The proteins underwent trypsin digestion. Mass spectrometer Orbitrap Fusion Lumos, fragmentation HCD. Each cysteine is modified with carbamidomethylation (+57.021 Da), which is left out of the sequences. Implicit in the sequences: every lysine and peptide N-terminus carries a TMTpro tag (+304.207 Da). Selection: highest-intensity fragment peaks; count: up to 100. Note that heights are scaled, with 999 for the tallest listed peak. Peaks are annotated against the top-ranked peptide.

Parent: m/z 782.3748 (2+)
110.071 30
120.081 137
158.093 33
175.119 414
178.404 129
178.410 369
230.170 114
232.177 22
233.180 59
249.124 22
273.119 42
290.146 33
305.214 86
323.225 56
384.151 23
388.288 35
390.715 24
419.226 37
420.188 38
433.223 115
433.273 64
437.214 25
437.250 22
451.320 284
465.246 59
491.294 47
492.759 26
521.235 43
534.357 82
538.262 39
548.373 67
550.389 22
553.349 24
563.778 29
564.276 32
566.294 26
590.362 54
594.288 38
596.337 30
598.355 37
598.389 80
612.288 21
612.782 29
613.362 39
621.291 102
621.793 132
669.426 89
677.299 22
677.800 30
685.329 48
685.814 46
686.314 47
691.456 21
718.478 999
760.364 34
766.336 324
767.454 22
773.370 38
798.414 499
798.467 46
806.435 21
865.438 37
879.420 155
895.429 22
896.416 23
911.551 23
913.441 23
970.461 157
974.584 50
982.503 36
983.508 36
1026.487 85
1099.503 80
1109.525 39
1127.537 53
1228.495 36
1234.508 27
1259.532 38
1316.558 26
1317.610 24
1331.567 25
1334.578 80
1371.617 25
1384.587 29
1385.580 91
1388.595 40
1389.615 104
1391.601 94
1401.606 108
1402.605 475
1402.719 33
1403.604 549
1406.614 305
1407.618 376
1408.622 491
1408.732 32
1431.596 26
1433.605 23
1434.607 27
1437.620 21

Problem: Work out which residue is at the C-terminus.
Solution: It is arginine (R).

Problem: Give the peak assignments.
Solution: 120.081 (Imm-F), 158.093 (y1-NH3), 175.119 (y1), 273.119 (y2-NH3), 290.146 (y2), 305.214 (tag ion), 420.188 (y3-NH3), 437.214 (y3), 437.250 (a1), 465.246 (b1), 521.235 (y4-NH3), 538.262 (y4), 566.294 (a2), 594.288 (b2), 685.329 (y5), 766.336 (b4), 773.370 (parent-H2O 2+), 798.414 (y6), 879.420 (b5), 895.429 (y7-H2O), 896.416 (y7-NH3), 913.441 (y7), 970.461 (y8), 1026.487 (b6), 1099.503 (y9), 1109.525 (b7-H2O), 1127.537 (b7), 1371.617 (b9-H2O)

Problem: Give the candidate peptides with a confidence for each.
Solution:
- CEGDIFTFDR: very high

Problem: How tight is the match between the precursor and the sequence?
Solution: The error is -0.6 ppm relative to the theoretical m/z of 782.3753.

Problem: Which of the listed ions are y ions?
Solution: y1, y2, y3, y4, y5, y6, y7, y8 and y9.

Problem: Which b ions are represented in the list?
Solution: b1, b2, b4, b5, b6 and b7.